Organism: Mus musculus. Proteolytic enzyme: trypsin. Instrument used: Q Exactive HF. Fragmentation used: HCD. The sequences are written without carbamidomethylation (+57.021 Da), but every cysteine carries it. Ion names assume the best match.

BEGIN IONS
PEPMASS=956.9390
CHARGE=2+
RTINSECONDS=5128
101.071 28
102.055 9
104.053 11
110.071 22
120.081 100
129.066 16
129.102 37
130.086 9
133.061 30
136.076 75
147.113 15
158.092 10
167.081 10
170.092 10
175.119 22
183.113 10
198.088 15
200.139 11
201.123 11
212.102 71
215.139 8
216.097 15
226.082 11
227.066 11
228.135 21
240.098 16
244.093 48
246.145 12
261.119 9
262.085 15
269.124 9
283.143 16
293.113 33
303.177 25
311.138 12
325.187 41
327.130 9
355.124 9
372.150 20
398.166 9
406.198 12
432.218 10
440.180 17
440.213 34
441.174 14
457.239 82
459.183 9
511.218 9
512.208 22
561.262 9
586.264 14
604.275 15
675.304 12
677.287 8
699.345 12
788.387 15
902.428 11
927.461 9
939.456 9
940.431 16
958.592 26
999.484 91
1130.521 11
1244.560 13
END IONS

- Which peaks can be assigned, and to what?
  y1 at 133.061, y2 at 246.145, y4 at 457.239, y5 at 604.275, b2 at 244.093, b3 at 372.150, b4 at 459.183, b6 at 677.287, y2-H2O at 228.135, y4-NH3 at 440.213, y8-NH3 at 927.461, b2-H2O at 226.082, b2-NH3 at 227.066, b3-NH3 at 355.124, b4-H2O at 441.174, b5-H2O at 512.208, a2 at 216.097, int. PNL at 325.187, int. YEI at 406.198, int. FYE at 440.180, int. AFYE at 511.218, imm Q at 101.071, imm E at 102.055, imm M at 104.053, imm F at 120.081, imm Y at 136.076

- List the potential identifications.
  DQQSAFYEILNM[Oxidation]PNLN
Reliability: 0.99

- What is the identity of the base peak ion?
  Peak m/z 120.081 -> imm F: the immonium ion of phenylalanine.